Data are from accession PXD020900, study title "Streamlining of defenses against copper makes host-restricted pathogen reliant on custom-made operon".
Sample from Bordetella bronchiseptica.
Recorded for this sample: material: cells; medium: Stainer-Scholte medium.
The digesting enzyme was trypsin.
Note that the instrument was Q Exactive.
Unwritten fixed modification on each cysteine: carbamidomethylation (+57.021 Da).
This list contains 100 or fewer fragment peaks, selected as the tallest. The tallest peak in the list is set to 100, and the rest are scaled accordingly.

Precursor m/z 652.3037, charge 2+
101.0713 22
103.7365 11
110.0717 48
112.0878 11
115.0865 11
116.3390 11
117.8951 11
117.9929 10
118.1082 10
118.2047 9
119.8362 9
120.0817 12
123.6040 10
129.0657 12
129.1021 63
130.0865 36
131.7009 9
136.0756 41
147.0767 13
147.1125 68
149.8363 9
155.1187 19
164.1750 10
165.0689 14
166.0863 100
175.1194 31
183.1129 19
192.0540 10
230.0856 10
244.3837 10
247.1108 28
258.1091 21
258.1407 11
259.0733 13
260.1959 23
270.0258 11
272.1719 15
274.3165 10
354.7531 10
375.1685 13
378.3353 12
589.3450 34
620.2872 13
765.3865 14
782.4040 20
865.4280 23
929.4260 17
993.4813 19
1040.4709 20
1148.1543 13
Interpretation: VM[Oxidation]QM[Oxidation]QGSSYIK (confident, 99%)
Mods: oxidation on M2 and oxidation on M4; Formula: C54H90N14O19S2; Error: -1.5 ppm; Explained intensity: 35%; Taxon: Bordetella bronchiseptica; Order taken from the database: V1-M2, Q5-Y9
Labelled peaks:
101.0713 immonium Q
129.1021 y(1)-H2O
130.0865 y(1)-NH3
136.0756 immonium Y
147.1125 y(1)
183.1129 b(2)-CH4SO
247.1108 b(2)
260.1959 y(2)
375.1685 b(3)
782.4040 y(7)
1040.4709 y(9)-NH3